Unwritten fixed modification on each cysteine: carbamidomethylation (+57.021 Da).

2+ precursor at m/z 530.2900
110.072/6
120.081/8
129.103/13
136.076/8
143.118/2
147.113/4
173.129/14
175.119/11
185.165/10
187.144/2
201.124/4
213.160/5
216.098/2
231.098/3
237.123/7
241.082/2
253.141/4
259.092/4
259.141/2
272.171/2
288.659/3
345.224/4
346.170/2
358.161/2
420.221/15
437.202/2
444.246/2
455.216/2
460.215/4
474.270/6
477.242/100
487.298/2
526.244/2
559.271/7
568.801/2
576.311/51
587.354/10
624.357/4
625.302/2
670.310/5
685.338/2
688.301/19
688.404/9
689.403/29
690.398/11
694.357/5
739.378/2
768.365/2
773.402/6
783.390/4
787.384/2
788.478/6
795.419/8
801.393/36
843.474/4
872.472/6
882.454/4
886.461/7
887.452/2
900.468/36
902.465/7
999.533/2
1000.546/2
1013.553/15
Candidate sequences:
1. [+43.0058]-DLVLVGGSTR (possible, 50%)
2. [+43.0058]-DIVLVGGSTR (possible, 50%)
Identified fragments (first sequence): 175.119 (y1), 420.221 (y4), 477.242 (y5), 576.311 (y6), 288.659 (y6++), 259.141 (y2-NH3), 346.170 (y3-NH3), 460.215 (y5-NH3)

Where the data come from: The sample analysed here came from Homo sapiens. The method of fragmentation was HCD.